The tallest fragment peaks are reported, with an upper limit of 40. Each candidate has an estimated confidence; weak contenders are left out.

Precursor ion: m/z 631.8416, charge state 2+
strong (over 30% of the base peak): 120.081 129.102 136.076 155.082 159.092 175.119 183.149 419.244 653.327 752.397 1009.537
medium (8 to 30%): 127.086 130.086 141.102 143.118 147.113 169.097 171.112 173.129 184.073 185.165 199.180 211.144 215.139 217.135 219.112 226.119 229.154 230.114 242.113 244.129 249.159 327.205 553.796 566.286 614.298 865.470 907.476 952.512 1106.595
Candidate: [Carbamyl]-IPGSIVSYVER [85%]; else something else [15%]
Chemical formula: C56H91N15O18
Theoretical neutral mass: 1261.6667 Da
Precursor error: +1.6 ppm
Share of listed intensity explained: 41%
Cleavages seen: 7 of 10
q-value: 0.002
Neutral mass: 1261.669 Da
Marked peaks:
a1: 129.102
imm(Y): 136.076
y1: 175.119
internal PGS: 242.113
y10++: 553.796
y5: 653.327
y6: 752.397
y7: 865.470
y8: 952.512
y9: 1009.537
y10: 1106.595

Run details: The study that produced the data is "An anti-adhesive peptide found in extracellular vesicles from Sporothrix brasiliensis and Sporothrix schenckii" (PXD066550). Organism(s): Sporothrix sp. For digestion, trypsin was used. MS instrument: Orbitrap Exploris 480 | fragmentation: HCD.